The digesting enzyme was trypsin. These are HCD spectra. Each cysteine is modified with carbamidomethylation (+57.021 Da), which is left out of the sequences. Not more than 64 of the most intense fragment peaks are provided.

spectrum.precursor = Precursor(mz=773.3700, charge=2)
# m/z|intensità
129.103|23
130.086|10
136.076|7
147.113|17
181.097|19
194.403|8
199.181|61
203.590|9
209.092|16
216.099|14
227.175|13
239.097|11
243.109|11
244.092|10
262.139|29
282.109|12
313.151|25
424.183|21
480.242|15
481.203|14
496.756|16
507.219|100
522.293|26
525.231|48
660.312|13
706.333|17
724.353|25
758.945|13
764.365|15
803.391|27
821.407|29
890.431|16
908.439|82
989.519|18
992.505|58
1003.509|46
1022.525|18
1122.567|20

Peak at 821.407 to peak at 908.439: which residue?
For a gap of 87.032, the match is serine (S), with residue mass 87.032.

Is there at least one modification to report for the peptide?
Yes. Modification list: cyclisation to pyroglutamate on the N-terminus.

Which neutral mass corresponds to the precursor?
1544.725 Da; that is (m/z − 1.00728) times 2.

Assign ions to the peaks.
147.113 y1+ +K; 262.139 y2+ +D; 522.293 y4+ +FL; 724.353 y6+ +SD; 821.407 y7+ +P; 908.439 y8+ +S; 1122.567 y10+ +TL; 209.092 b2+ +(pyro)-QP; 424.183 b4+ +SQ; 525.231 b5+ +T; 129.103 y1-H2O+; 130.086 y1-NH3+; 706.333 y6-H2O+; 803.391 y7-H2O+; 890.431 y8-H2O+; 1003.509 y9-H2O+; 507.219 b5-H2O+; 181.097 a2+; 764.365 precursor-H2O++; 216.099 internal SQ; 313.151 internal PSQ

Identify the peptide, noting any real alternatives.
(pyro)-QPSQTLSPSDFLDK
Reliability: 0.90
Competing matches: none in contention

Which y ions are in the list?
y1, y2, y4, y6, y7, y8 and y10.

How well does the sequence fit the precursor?
m/z (calc) = 773.3752; error = -6.7 ppm.